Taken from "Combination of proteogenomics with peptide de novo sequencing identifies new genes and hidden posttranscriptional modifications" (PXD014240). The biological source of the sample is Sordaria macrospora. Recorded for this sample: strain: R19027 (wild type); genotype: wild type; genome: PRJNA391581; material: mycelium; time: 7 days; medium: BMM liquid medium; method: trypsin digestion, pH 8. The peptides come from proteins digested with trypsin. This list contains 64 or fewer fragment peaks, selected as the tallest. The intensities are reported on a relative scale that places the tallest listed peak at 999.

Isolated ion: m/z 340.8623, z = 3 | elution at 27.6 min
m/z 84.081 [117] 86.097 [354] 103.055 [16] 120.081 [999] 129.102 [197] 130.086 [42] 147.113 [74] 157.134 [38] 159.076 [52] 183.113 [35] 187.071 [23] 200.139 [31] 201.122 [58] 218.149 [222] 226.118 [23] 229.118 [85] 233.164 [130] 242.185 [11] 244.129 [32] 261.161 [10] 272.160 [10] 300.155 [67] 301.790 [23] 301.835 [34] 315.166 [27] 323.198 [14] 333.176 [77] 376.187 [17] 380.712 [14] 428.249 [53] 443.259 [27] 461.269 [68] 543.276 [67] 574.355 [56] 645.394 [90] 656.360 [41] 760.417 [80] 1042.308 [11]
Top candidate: FLDAIKDAK
Confidence in the match: confident, 99%
Modifications: none
Precursor mass error: -0.1 ppm
Matched intensity: 91%
Cleavages seen: 7 of 8
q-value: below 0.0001
Protein: Cupin type-1 domain-containing protein (SMACR_01555, A0A8S9A0E5)
Protein's organism: Sordaria macrospora
Neutral mass: 1019.565 Da
Marked peaks:
m/z 84.081 [117] [immonium K-NH3] 86.097 [354] [immonium L/I] 103.055 [16] [unknown] 120.081 [999] [immonium F] 129.102 [197] [y1-H2O] 130.086 [42] [y1-NH3] 147.113 [74] [y1] 157.134 [38] [unknown] 159.076 [52] [internal-DA-CO] 183.113 [35] [unknown] 187.071 [23] [internal-DA] 200.139 [31] [y2-H2O] 201.122 [58] [y2-NH3] 218.149 [222] [y2] 226.118 [23] [unknown] 229.118 [85] [internal-LD] 233.164 [130] [a2] 242.185 [11] [internal-IK] 244.129 [32] [internal-KD] 261.161 [10] [b2] 272.160 [10] [unknown] 300.155 [67] [internal-LDA] 301.790 [23] [unknown] 301.835 [34] [unknown] 315.166 [27] [y3-H2O] 323.198 [14] [y6^2+] 333.176 [77] [y3] 376.187 [17] [b3] 380.712 [14] [y7^2+] 428.249 [53] [y8-H2O^2+] 443.259 [27] [y4-H2O] 461.269 [68] [y4] 543.276 [67] [unknown] 574.355 [56] [y5] 645.394 [90] [y6] 656.360 [41] [unknown] 760.417 [80] [y7] 1042.308 [11] [unknown]